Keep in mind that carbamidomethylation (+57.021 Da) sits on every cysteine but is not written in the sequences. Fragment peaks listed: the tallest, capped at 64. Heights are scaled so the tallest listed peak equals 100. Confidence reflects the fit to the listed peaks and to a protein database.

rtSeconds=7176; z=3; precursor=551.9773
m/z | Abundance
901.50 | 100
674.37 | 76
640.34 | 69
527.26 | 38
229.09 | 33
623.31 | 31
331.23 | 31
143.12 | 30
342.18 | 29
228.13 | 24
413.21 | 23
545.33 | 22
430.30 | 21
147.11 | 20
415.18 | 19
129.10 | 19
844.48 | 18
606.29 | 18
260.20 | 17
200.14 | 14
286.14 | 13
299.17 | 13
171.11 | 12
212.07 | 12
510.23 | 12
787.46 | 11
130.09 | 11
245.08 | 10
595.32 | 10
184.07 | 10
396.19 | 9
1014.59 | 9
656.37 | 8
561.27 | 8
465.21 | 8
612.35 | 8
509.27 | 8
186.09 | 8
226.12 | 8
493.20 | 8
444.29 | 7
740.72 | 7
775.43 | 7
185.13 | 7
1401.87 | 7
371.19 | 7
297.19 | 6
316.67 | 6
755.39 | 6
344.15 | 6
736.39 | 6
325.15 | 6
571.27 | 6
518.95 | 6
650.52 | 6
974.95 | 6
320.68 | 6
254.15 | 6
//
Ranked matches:
#1 NNLANLLGGIEDVALK: high, 99%
Mods: none; Error: +0.2 ppm; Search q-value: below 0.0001; Protein match: Eukaryotic translation initiation factor 3 subunit K (LOC113497375, A0A7E5VWI8); Order taken from the database: none
Identified fragments:
| m/z | ion |
|---|---|
| 129.10 | y1-H2O |
| 130.09 | y1-NH3 |
| 143.12 | int(LG-CO) |
| 147.11 | y1 |
| 171.11 | int(LG) |
| 185.13 | int(LA) |
| 186.09 | int(AN) |
| 200.14 | int(NL-CO) |
| 212.07 | b2-NH3 |
| 228.13 | int(NL) |
| 229.09 | b2 |
| 245.08 | int(ED) |
| 260.20 | y2 |
| 286.14 | int(DVA) |
| 299.17 | int(NLA) |
| 325.15 | b3-NH3 |
| 331.23 | y3 |
| 342.18 | b3 |
| 344.15 | int(EDV) |
| 396.19 | b4-NH3 |
| 413.21 | b4 |
| 415.18 | int(GIED) |
| 430.30 | y4 |
| 510.23 | b5-NH3 |
| 527.26 | b5 |
| 545.33 | y5 |
| 612.35 | y12-H2O^2 |
| 623.31 | b6-NH3 |
| 640.34 | b6 |
| 656.37 | y6-H2O |
| 674.37 | y6 |
| 736.39 | b7-NH3 |
| 787.46 | y7 |
| 844.48 | y8 |
| 901.50 | y9 |
| 1014.59 | y10 |

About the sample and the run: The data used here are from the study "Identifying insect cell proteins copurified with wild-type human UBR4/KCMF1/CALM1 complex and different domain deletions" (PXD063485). The sample comes from Trichoplusia ni. Sample details: strain: High Five cells; material: purified recombinant human UBR4/KCMF1/CALM1 complex with copurified insect proteins; extract: HisTrap affinity and size-exclusion purification. The peptides come from proteins digested with trypsin. Recorded with HCD fragmentation (instrument: Orbitrap Exploris 480).